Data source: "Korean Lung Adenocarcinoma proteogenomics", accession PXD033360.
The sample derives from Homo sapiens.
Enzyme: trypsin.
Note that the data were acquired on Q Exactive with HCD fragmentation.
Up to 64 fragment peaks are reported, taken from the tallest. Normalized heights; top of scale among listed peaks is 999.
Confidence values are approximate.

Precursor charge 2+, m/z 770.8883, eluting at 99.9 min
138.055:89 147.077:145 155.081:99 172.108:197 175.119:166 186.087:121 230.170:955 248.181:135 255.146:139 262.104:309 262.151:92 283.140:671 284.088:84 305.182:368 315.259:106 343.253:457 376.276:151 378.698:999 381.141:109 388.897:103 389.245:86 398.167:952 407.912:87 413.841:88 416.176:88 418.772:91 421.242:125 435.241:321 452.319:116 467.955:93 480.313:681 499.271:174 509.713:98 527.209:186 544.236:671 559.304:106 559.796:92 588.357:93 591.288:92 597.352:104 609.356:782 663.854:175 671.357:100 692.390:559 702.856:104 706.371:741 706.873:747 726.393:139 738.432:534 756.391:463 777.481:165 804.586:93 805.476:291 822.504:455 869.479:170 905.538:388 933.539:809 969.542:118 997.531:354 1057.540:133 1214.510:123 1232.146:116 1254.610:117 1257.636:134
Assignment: (tmt)-IHEM(ox)LQPGQDQ
Chance of being right: 99%
Modifications: a TMT 6/10/11-plex tag on the N-terminus and oxidation on M4
Elemental formula: C62[13C]4H106N17[15N]O22S
Calculated monoisotopic mass: 1539.7554 Da
Bonds covered: 8 of 10
Protein match: Apolipoprotein L2 (APOL2, Q9BQE5)
Protein positions: 327-337
Species: Homo sapiens
Neutral mass: 1539.762 Da
Residues whose order the peaks leave open: P7-Q9
Annotation:
  147.08 y1+
  230.17 whole tag
  262.10 y2+
  283.14 QPG internal
  315.26 a1+
  343.25 b1+
  398.17 PGQD internal
  435.24 b5++
  452.32 a2+
  480.31 b2+
  499.27 b6++
  527.21 y5-NH3+
  544.24 y5+
  609.36 b3+
  692.39 b4-CH4SO+
  756.39 b4+
  805.48 b5-CH4SO+
  869.48 b5+
  933.54 b6-CH4SO+
  969.54 a6+
  997.53 b6+